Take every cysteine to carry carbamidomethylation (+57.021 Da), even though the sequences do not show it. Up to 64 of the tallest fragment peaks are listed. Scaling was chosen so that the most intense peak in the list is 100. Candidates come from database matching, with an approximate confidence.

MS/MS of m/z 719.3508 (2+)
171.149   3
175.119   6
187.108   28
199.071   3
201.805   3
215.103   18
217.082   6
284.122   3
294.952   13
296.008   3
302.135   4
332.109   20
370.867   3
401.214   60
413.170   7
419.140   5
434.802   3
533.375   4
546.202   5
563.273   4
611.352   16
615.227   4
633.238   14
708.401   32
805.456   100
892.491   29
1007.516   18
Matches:
1. DVSEDSPPPLPER (0.90)
Formula: C61H96N16O24
Calculated monoisotopic mass: 1436.6783 Da
Precursor error: +6.1 ppm
Share of listed intensity explained: 91%
Bonds covered: 9 of 12
Protein: Tyrosine-protein phosphatase non-receptor type 12 (PTPN12, Q05209)
Residues: 668-680
Protein's organism: Homo sapiens
Annotation: 175.119 y1+ | 401.214 y3+ | 611.352 y5+ | 708.401 y6+ | 805.456 y7+ | 892.491 y8+ | 1007.516 y9+ | 215.103 b2+ | 302.135 b3+ | 546.202 b5+ | 633.238 b6+ | 284.122 b3-H2O+ | 413.170 b4-H2O+ | 615.227 b6-H2O+ | 187.108 a2+ | 199.071 internal-SE-H2O | 217.082 internal-SE | 332.109 internal-SED | 419.140 internal-SEDS

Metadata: The sample analysed here came from Homo sapiens. Ions fragmented via HCD.